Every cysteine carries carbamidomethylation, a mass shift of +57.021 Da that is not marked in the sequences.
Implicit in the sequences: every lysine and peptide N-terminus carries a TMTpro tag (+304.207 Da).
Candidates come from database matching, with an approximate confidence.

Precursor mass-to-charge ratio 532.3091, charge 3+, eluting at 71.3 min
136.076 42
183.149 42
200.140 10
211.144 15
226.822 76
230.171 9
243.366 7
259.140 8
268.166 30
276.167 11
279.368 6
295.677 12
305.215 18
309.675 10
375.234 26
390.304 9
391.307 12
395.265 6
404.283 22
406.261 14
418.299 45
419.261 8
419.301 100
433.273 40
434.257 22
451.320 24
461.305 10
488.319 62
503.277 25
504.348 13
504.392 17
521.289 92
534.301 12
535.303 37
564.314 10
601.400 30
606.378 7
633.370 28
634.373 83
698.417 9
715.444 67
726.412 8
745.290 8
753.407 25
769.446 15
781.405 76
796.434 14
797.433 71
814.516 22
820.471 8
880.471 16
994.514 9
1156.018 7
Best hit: ESPYVNLIVTR
P(correct): 0.99
Modified residues: only the fixed ones
Formula: C66[13C]7H120N16[15N]2O21
Stretches of unproven order: P3-Y4, T10-R11
Assignments: Y immonium at 136.076, y2-NH3 at 259.140, y2 at 276.167, whole tag at 305.215, y3 at 375.234, a1 at 406.261, b1 at 434.257, y4 at 488.319, b2-H2O at 503.277, b2 at 521.289, y5 at 601.400, y6-NH3 at 698.417, y6 at 715.444, a4 at 753.407, b4 at 781.405, y7 at 814.516, b5 at 880.471, b6 at 994.514

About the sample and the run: Proteins were digested with trypsin. Run on Orbitrap Fusion Lumos.